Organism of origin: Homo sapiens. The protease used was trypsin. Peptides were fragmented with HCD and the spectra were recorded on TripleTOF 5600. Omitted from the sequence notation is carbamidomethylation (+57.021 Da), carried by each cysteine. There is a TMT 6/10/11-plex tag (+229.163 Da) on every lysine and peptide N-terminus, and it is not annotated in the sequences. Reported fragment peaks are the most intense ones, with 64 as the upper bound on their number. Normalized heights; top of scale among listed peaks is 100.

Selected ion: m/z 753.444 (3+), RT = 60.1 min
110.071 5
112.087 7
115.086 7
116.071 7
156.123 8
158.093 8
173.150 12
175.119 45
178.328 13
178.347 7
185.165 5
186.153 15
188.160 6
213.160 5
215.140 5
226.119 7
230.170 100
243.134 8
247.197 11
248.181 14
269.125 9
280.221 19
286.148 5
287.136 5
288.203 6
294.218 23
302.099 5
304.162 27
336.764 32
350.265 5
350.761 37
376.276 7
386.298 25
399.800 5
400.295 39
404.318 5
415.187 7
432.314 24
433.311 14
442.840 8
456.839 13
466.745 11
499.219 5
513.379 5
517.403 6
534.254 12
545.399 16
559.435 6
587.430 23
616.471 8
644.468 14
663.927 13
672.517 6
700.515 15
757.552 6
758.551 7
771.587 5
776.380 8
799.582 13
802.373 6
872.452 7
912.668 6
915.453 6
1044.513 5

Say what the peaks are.
y1 = 175.119; y2 = 304.162; y4 = 534.254; y7²⁺ = 466.745; b1 = 587.430; b1²⁺ = 294.218; b2 = 700.515; b2²⁺ = 350.761; b3 = 799.582; b3²⁺ = 400.295; b4 = 912.668; b4²⁺ = 456.839; b5²⁺ = 513.379; b8²⁺ = 663.927; y1-NH3 = 158.093; y2-NH3 = 287.136; y6-NH3 = 802.373; y7-NH3 = 915.453; a1 = 559.435; a2 = 672.517; a3 = 771.587; internal-LV-CO = 185.165; internal-LV = 213.160; internal-IE-CO = 215.140; internal-IE = 243.134; internal-EGD = 302.099; internal-IEGD = 415.187; imm(R-NH3) = 112.087; cleaved tag = 230.170

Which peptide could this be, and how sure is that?
KLVIIEGDLERTEER (99%)

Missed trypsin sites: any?
2 skipped, after K1 and R11.

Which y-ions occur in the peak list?
y1, y2, y4 and y7.

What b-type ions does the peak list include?
b1, b2, b3, b4, b5 and b8.